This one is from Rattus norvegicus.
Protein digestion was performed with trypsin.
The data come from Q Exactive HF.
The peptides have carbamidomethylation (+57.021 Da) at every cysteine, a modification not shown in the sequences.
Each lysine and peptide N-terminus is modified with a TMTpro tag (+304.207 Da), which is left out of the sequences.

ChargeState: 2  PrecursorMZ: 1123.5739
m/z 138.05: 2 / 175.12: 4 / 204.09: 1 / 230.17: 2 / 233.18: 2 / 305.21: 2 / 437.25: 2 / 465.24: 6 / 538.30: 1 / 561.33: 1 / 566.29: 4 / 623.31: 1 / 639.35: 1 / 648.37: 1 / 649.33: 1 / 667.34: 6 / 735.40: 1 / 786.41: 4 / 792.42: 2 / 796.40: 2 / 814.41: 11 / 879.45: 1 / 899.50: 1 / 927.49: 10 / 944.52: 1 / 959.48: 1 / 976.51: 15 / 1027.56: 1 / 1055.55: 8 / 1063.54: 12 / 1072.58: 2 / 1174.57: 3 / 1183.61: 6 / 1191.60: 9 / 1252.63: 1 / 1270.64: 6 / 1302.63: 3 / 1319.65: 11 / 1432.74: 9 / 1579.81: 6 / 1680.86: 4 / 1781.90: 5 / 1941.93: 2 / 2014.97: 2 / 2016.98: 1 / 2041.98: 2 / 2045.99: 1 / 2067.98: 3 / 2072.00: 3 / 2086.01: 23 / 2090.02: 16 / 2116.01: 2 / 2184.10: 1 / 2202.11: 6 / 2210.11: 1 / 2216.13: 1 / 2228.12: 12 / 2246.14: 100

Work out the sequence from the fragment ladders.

Given a precursor m/z of 1123.5739 and a charge of 2+, the neutral mass equals 2245.133 Da.

Start at 19.018 (water plus a proton) and follow the y series from the C-terminus:
y1 175.12: +156.10 = R
y ion 561.33: +386.21 = a gap, left open
y ion 648.37: +87.04 = S
y ion 735.40: +87.03 = S
y ion 792.42: +57.02 = G
y ion 879.45: +87.03 = S
y ion 976.51: +97.06 = P
y ion 1063.54: +87.03 = S
y ion 1191.60: +128.06 = Q
y ion 1319.65: +128.05 = Q
y ion 1432.74: +113.09 = L/I
y ion 1579.81: +147.07 = F
y ion 1680.86: +101.05 = T
y ion 1781.90: +101.04 = T
MH+ minus the last y ion: 464.24 = C(+57.02) with the terminal +304.21

Beginning at a proton (1.007), read the b ions from the N-terminus:
b1 465.24: +464.23 = C(+57.02) with the terminal +304.21
b2 566.29: +101.05 = T
b3 667.34: +101.05 = T
b4 814.41: +147.07 = F
b5 927.49: +113.08 = L/I
b6 1055.55: +128.06 = Q
b7 1183.61: +128.06 = Q
b8 1270.64: +87.03 = S

That gives CTTFLQQSPSGSS(386.21 Da)R; these steps do not settle the rest. I and L are not distinguished.

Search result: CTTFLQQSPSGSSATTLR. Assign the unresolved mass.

386.21 = ATTL (calculated 386.217)
Whole peptide: calculated 2245.133 Da, measured 2245.133.

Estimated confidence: very strong, 99%
Fragment matches: y1 at 175.12; y5 at 561.33; y6 at 648.37; y7 at 735.40; y8 at 792.42; y9 at 879.45; y10 at 976.51; y11 at 1063.54; y12 at 1191.60; y13 at 1319.65; y14 at 1432.74; y15 at 1579.81; y16 at 1680.86; y17 at 1781.90; b1 at 465.24; b2 at 566.29; b3 at 667.34; b4 at 814.41; b5 at 927.49; b6 at 1055.55; b7 at 1183.61; b8 at 1270.64; y10-NH3 at 959.48; y12-NH3 at 1174.57; y13-NH3 at 1302.63; b3-H2O at 649.33; b4-H2O at 796.40; b8-H2O at 1252.63; b16-NH3 at 1941.93; a1 at 437.25; a2 at 538.30; a3 at 639.35; a4 at 786.41; a5 at 899.50; a6 at 1027.56; prec at 2246.14; whole tag at 305.21